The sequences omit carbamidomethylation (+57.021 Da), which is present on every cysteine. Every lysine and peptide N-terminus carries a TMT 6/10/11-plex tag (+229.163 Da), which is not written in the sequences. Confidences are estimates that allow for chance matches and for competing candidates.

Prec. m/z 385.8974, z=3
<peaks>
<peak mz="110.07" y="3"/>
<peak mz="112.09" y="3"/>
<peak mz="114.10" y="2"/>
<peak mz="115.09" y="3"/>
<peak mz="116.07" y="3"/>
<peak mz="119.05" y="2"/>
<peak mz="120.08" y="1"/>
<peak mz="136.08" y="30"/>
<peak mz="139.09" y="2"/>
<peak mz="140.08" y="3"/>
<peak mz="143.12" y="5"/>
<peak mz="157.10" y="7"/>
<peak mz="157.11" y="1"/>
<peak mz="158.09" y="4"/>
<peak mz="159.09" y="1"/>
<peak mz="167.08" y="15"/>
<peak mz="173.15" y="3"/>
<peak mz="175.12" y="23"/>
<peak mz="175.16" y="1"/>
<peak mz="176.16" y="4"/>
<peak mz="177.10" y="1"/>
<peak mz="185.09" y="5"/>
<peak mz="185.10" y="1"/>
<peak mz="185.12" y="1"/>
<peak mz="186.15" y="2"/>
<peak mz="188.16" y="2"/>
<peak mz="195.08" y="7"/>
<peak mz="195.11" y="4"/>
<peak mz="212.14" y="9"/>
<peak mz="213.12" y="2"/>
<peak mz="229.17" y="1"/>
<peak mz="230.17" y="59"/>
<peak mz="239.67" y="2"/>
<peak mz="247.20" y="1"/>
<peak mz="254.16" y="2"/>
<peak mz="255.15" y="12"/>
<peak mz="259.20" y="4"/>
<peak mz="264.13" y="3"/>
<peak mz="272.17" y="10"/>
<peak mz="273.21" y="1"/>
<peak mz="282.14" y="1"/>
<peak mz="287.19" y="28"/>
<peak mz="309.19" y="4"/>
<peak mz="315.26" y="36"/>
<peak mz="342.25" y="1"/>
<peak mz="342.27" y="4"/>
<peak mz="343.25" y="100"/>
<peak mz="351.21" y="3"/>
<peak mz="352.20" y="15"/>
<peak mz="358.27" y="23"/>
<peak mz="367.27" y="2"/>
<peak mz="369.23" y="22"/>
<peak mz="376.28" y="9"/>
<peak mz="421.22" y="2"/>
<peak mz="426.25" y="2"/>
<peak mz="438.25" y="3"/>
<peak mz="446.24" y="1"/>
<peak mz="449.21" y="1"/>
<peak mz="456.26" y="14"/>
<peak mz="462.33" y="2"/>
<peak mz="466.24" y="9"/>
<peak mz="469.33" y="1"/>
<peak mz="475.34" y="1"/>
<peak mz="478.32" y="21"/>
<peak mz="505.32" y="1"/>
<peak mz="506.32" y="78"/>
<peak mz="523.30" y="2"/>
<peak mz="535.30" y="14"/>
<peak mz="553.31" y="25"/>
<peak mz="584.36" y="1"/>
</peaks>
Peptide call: LYPPSPPR 99%
Formula: C52[13C]4H87N12[15N]O13 | Matched intensity: 76% | Order not fixed by the main ion series: none
Peaks accounted for:
mz,ion
112.09,imm(R-NH3)
136.08,imm(Y)
157.10,int. PS-CO
157.11,y1-H2O
158.09,y1-NH3
167.08,int. PS-H2O
175.12,y1
185.09,int. PS
185.12,y3^2+
195.11,int. PP
230.17,tag ion
254.16,y2-H2O
255.15,y2-NH3
264.13,int. PPS-H2O
272.17,y2
282.14,int. PPS
315.26,a1
343.25,b1
351.21,y3-H2O
352.20,y3-NH3
369.23,y3
438.25,y4-H2O
456.26,y4
478.32,a2
506.32,b2
535.30,y5-H2O
553.31,y5

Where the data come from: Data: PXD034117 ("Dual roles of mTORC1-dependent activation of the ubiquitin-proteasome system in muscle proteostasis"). Biological source: Mus musculus. Experimental condition: material: skeletal muscle. Enzymatic digestion was performed using trypsin. Mass spectrometer used: Q Exactive HF.